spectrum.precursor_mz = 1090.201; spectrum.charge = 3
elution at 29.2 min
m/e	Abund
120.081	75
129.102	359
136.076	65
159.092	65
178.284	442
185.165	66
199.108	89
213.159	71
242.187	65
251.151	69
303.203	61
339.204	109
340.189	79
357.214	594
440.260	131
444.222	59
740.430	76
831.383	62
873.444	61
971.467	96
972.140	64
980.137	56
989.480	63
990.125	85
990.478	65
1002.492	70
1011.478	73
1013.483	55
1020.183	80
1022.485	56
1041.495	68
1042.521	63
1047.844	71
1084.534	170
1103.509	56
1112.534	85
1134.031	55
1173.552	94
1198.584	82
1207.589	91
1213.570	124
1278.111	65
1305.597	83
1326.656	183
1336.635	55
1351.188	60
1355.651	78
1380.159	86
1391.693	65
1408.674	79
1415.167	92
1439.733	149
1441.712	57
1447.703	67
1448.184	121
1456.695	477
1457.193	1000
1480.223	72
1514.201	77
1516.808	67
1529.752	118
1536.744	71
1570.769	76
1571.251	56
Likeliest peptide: KLDPGSEETQTLVREYFSWEGTFQHVGK [0.90]
Mods: none
Elemental formula: C147H218N38O47
Theoretical neutral mass: 3267.5837 Da
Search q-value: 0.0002
Source protein: Elongation factor 1-gamma (Eef1g, Q9D8N0)
Organism: Mus musculus
Observed mass: 3267.581 Da
Residues whose order the peaks leave open: P4-W19, G21-Q24, V26-K28
Annotated peaks: 1457.193 (y25++ isotope), 357.214 (b3), 1456.695 (y25++), 129.102 (y1-H2O), 1084.534 (prec-NH3+++), 440.260 (y4), 1448.184 (y25-NH3++), 339.204 (b3-H2O), 971.467 (y25+++), 1415.167 (b24++), 1198.584 (b20++), 340.189 (b3-NH3), 1514.201 (y26++), 1570.769 (y27++), 120.081 (imm F), 1002.492 (y9), 1447.703 (y25-H2O++), 136.076 (imm Y), 242.187 (b2), 159.092 (imm W), 873.444 (y8), 303.203 (y3), 1134.031 (b19++)

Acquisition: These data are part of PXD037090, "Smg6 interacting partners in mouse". The sample originates from Mus musculus. Sample details: material: chromatoid body from testis; genotype: control (Smg6 floxed, Ngn3-Cre negative); extract: DDX4 immunoprecipitation (chromatoid body isolation). The digest was prepared with trypsin. Data were collected with HCD fragmentation on LTQ Orbitrap Elite.